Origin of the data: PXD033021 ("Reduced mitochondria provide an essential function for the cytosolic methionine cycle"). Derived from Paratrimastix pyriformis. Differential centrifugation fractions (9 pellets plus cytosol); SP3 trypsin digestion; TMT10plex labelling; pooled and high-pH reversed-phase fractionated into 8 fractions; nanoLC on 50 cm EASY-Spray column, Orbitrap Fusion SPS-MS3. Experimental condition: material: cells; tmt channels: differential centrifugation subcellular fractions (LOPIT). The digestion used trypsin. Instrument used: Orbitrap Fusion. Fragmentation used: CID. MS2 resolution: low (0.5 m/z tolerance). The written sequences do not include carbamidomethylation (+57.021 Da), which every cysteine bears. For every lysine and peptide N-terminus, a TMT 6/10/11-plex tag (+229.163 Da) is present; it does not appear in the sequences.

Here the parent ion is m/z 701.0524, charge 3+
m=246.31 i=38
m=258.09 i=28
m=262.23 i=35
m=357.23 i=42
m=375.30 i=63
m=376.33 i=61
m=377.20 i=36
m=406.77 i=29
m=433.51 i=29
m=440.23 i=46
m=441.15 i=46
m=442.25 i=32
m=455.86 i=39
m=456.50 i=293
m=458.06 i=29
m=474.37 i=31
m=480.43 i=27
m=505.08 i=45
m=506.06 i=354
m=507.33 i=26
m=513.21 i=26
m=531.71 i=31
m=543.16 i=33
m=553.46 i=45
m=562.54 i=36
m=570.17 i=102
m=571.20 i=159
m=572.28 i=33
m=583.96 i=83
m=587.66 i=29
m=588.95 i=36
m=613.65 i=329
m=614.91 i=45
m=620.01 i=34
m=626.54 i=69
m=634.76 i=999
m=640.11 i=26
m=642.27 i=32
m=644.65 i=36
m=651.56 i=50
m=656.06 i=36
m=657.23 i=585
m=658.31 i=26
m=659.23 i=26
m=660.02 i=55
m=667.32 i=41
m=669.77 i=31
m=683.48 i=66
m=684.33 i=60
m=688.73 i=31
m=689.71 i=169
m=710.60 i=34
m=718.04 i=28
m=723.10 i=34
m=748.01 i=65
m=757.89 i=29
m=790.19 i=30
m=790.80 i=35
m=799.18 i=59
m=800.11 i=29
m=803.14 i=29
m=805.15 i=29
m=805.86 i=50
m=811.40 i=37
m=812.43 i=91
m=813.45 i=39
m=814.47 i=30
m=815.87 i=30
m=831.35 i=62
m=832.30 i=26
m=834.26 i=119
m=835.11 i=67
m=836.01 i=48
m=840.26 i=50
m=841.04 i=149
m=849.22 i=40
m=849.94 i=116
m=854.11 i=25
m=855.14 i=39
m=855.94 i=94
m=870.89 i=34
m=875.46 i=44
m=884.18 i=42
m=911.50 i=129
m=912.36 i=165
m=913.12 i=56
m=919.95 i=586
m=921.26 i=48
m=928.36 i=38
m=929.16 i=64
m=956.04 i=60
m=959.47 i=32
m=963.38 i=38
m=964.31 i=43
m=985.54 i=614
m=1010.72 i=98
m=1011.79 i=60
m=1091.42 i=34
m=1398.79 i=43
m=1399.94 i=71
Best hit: VAIIGEVVQEMPTTSAIN - fairly confident
Monoisotopic mass: 2100.1339 Da; Matched intensity: 46%; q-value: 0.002; Species: Paratrimastix pyriformis; Precursor neutral mass: 2100.135 Da
Matched peaks: 834.26 y8, 963.38 y9, 1091.42 y10, 513.21 b3, 626.54 b4, 683.48 b5, 812.43 b6, 911.50 b7, 456.50 b7++, 1010.72 b8, 506.06 b8++, 570.17 b9++, 634.76 b10++, 1398.79 b11, 849.94 b14++, 985.54 b17++, 919.95 b16-H2O++, 813.45 b6 13C, 835.11 y8 13C, 1011.79 b8 13C